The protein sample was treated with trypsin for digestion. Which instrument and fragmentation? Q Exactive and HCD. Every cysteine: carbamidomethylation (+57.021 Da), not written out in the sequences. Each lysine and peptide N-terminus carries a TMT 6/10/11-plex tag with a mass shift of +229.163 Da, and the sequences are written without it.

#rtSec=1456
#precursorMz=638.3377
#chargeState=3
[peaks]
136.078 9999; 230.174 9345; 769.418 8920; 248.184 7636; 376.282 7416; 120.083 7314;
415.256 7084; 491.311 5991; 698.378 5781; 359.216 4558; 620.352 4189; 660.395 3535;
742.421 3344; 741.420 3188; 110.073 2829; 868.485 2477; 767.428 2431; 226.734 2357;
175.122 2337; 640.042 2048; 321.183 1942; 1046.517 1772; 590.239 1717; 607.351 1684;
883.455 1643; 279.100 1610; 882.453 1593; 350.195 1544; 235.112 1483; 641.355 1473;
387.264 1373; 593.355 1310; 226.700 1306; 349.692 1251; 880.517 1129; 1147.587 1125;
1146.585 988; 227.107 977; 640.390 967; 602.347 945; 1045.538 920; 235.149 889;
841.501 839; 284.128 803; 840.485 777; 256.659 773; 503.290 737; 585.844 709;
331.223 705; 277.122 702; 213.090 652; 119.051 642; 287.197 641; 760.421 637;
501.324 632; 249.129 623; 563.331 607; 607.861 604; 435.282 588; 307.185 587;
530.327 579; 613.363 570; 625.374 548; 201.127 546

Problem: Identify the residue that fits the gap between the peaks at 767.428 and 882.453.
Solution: The gap is 115.025, which matches aspartate (D), residue mass 115.027.

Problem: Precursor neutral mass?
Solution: Taking the proton mass 1.00728 off the m/z and then multiplying by 3 gives 1911.991 Da.

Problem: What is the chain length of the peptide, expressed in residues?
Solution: Residues: 13.

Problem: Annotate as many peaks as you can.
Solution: imm. F at 120.083 | imm. Y at 136.078 | PE internal at 227.107 | cleaved tag at 230.174 | FE-CO internal at 249.129 | FE internal at 277.122 | YD internal at 279.100 | PEG internal at 284.128 | b1 at 287.197 | y1 at 376.282 | a2 at 387.264 | b2 at 415.256 | y2 at 491.311 | y3-H2O at 602.347 | a4 at 613.363 | y3 at 620.352 | b4 at 641.355 | b5 at 698.378 | a6 at 741.420 | y4 at 767.428 | b6 at 769.418 | a7 at 840.485 | a7 M+1 at 841.501 | b7 at 868.485 | y5 at 882.453 | y5 M+1 at 883.455 | b9 at 1146.585 | b9 M+1 at 1147.587

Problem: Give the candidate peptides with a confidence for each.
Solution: GQPEGAVYDFEDK
Match confidence: near certain

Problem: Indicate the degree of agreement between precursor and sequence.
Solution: The error is +15.3 ppm, given a calculated m/z of 638.3279.

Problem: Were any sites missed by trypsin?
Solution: Missed sites: 0.

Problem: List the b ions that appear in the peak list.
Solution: b1, b2, b4, b5, b6, b7 and b9.

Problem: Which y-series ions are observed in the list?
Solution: y1, y2, y3, y4 and y5.